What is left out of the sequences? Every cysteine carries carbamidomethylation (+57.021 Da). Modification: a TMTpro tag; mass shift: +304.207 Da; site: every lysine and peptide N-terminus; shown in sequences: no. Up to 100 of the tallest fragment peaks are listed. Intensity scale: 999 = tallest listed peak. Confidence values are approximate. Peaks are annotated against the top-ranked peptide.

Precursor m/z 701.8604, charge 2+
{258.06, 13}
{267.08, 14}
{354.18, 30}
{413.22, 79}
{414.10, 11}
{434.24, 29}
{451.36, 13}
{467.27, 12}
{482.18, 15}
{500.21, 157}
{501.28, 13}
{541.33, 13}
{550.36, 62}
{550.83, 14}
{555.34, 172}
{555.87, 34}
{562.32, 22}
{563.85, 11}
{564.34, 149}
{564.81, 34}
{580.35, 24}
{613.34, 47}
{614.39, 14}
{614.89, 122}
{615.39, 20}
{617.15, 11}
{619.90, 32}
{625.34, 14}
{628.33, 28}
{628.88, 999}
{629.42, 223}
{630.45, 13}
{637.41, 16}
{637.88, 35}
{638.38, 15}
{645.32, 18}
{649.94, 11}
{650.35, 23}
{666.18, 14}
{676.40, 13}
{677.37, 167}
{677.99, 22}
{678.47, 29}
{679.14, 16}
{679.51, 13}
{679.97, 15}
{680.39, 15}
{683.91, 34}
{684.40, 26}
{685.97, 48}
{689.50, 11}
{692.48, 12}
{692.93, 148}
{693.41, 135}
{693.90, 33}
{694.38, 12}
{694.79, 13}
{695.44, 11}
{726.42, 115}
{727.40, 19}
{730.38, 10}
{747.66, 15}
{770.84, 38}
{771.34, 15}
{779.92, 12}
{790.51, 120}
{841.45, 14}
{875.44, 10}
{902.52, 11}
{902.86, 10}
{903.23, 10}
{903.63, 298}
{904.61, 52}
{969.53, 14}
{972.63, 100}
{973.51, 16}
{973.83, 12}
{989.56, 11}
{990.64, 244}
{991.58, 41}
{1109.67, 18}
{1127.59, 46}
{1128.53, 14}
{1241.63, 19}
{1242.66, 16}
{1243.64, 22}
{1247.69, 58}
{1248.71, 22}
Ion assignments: 413.22 = y3, 500.21 = y4, 613.34 = y5, 726.42 = y6, 434.24 = b1, 562.32 = b2, 677.37 = b3, 790.51 = b4, 903.63 = b5, 990.64 = b6, 1127.59 = b7, 564.34 = b7++, 628.88 = b8++, 972.63 = b6-H2O, 555.34 = b7-H2O++, 692.93 = prec-H2O++, 414.10 = y3 isotope, 501.28 = y4 isotope, 614.39 = y5 isotope, 727.40 = y6 isotope, 904.61 = b5 isotope, 991.58 = b6 isotope, 1128.53 = b7 isotope
Suggested sequence: EQDLLSHEQ
Chance of being right: 99%
Formula: C53[13C]7H96N14[15N]2O22
Theoretical neutral mass: 1401.7061 Da
Precursor error: +0.1 ppm
Explained intensity: 64%
Backbone bonds with an ion: 8 of 8
Neutral mass: 1401.706 Da
Residues whose order the peaks leave open: none

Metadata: Sample source (organism): Macaca mulatta. Recorded for this sample: run type: fraction series; material: seminal fluid; mixed conditions: pre-THC, moderate THC, heavy THC and post-discontinuation samples plus pooled reference. Digested with trypsin. Acquisition instrument: Orbitrap Fusion. The fragment scans are low resolution (about ±0.5 m/z).